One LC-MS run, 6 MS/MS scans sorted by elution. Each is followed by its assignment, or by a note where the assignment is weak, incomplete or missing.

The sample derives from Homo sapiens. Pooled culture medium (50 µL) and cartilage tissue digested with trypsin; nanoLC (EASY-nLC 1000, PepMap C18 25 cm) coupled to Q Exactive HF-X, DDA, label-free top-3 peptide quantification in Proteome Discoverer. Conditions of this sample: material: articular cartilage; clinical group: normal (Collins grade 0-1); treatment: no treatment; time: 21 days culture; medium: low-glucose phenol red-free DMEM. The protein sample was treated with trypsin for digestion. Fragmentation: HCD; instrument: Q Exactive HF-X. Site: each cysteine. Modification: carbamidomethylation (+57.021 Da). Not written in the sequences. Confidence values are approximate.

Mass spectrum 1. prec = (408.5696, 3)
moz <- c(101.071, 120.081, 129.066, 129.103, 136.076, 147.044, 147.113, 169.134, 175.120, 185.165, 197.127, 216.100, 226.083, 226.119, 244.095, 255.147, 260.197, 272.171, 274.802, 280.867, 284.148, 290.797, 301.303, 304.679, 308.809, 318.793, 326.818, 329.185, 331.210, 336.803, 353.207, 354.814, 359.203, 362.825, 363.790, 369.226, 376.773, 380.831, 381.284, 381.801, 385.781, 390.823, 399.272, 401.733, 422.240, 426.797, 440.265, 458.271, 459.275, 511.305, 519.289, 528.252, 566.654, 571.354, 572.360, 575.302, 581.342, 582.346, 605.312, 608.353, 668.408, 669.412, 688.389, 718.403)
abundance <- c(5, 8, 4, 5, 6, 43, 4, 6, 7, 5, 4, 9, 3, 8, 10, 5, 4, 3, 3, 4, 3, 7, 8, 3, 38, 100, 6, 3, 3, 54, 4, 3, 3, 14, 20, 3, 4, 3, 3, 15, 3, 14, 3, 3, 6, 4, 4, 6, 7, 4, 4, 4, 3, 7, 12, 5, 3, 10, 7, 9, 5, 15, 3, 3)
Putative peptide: PVPQPPPAAPPR (90%)
Observed mass: 1222.687 Da
Assignments: Q immonium = 101.071 | a2 = 169.134 | y1 = 175.120 | b2 = 197.127 | y2-NH3 = 255.147 | y2 = 272.171 | y6++ = 304.679 | y7++ = 353.207 | y3 = 369.226 | y8++ = 401.733 | b4 = 422.240 | y4 = 440.265 | y5 = 511.305 | b5 = 519.289 | y6 = 608.353 | y7-NH3 = 688.389

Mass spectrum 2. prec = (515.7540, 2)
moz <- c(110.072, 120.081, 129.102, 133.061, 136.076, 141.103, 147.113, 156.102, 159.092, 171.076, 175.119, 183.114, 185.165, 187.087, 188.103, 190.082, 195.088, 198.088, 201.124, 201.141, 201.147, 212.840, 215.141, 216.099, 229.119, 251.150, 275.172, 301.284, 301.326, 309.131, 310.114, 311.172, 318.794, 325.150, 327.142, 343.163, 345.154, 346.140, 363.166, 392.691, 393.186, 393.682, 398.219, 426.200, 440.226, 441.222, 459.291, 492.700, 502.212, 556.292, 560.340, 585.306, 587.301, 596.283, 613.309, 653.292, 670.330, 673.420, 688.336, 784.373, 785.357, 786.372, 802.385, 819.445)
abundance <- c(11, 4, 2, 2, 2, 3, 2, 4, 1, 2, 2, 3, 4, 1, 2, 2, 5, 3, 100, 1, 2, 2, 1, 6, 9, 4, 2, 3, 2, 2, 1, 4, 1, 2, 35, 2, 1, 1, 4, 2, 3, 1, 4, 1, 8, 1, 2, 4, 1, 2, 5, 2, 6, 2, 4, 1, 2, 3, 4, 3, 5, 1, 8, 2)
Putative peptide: DINTFIHGN (99%)
Observed mass: 1029.493 Da
Assignments: H immonium = 110.072 | F immonium = 120.081 | y1 = 133.061 | int. NT-CO = 188.103 | y2 = 190.082 | int. HG = 195.088 | int. NT-H2O = 198.088 | a2 = 201.124 | int. NT = 216.099 | b2 = 229.119 | int. IH = 251.150 | y3-H2O = 309.131 | y3-NH3 = 310.114 | b3-H2O = 325.150 | y3 = 327.142 | b3 = 343.163 | int. NTF-H2O = 345.154 | int. NTF = 363.166 | y7-H2O++ = 392.691 | y7-NH3++ = 393.186 | int. FIH = 398.219 | b4-H2O = 426.200 | y4 = 440.226 | y5 = 587.301 | y6-H2O = 670.330 | y6 = 688.336 | y7-H2O = 784.373 | y7-NH3 = 785.357 | y7 = 802.385

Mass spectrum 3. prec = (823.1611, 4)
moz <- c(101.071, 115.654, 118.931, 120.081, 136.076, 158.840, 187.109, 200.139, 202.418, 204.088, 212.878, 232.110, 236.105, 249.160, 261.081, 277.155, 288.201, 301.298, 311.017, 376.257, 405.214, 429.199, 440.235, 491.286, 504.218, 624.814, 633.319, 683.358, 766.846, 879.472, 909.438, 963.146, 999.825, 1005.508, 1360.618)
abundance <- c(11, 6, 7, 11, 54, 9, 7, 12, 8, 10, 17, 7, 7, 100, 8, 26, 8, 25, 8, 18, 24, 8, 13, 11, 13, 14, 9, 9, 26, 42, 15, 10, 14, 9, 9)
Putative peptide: YIQVVYLHNNNISVVGSSDFCPPGHN(deam)TKK isolated at M+1 (30%); YIQVVYLHN(deam)NNISVVGSSDFCPPGHN(deam)TKK (20%); YIQVVYLHNN(deam)NISVVGSSDFCPPGHN(deam)TKK (20%); YIQVVYLHNNN(deam)ISVVGSSDFCPPGHN(deam)TKK (15%)
Observed mass: 3288.615 Da (M+1 peak)
Assignments, taking the likeliest candidate: Q immonium = 101.071 | F immonium = 120.081 | Y immonium = 136.076 | int. SV = 187.109 | a2 = 249.160 | b2 = 277.155 | y3 = 376.257 | b3 = 405.214 | y8++ = 440.235 | y4 = 491.286 | int. PPGHN(deam) = 504.218 | y14++ = 766.846 | y8 = 879.472 | y17++ = 909.438

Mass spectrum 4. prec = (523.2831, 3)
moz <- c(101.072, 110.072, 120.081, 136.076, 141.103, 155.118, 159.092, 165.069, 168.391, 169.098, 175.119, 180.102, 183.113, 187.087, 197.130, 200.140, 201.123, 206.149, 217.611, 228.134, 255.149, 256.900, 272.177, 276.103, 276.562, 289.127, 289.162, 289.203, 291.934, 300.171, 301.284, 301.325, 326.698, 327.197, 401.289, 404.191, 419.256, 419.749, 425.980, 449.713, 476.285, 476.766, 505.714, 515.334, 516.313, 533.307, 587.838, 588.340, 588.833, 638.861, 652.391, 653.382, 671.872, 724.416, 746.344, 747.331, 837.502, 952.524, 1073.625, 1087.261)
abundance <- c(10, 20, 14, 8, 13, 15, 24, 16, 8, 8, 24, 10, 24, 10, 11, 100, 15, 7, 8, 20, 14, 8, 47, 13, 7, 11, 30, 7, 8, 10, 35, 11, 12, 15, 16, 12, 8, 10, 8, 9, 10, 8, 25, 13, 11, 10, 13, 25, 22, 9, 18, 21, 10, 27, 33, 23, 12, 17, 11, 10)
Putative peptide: NLM(ox)QLN(deam)LAHN(deam)ILR (99%)
Observed mass: 1566.827 Da
Assignments: Q immonium = 101.072 | H immonium = 110.072 | y1 = 175.119 | a2 = 200.140 | b2 = 228.134 | y3 = 401.289 | y7++ = 419.256 | y8++ = 476.766 | y4 = 516.313 | y9++ = 533.307 | y10-NH3++ = 588.833 | y5 = 653.382 | y6 = 724.416 | y7 = 837.502 | y8 = 952.524

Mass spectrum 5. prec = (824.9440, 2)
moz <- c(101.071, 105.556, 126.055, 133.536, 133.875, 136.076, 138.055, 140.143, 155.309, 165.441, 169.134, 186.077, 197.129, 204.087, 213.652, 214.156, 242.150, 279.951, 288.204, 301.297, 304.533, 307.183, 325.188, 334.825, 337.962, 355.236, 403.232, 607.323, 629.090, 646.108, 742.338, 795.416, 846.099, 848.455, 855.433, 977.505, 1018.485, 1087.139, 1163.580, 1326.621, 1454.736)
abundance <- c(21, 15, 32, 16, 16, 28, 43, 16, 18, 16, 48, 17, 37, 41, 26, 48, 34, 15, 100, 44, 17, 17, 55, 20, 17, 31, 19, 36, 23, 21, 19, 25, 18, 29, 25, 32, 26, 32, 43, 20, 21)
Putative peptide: QLIYLYLSHN(deam)DIR (95%)
Observed mass: 1647.873 Da
Assignments: a1 = 101.071 | Y immonium = 136.076 | a2 = 214.156 | b2 = 242.150 | y2 = 288.204 | b3 = 355.236 | y3 = 403.232 | y7 = 855.433

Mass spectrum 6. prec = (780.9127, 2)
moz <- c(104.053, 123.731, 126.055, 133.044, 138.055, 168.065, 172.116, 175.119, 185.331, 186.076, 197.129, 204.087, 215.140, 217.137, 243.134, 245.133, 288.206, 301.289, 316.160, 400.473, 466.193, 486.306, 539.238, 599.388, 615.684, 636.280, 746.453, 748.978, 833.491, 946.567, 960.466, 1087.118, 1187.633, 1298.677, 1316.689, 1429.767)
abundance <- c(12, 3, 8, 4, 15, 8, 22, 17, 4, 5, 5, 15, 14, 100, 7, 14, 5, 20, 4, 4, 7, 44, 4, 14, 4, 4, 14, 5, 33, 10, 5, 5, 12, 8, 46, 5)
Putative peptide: MIEN(-nh3)GSLSFLPTLR (70%)
Observed mass: 1559.811 Da
Assignments: M immonium = 104.053 | y1 = 175.119 | int. TL-H2O = 197.129 | int. TL = 215.140 | a2 = 217.137 | int. IE = 243.134 | b2 = 245.133 | y2 = 288.206 | y4 = 486.306 | y5 = 599.388 | y6 = 746.453 | y7 = 833.491 | y8 = 946.567 | y11 = 1187.633 | y12-H2O = 1298.677 | y12 = 1316.689 | y13 = 1429.767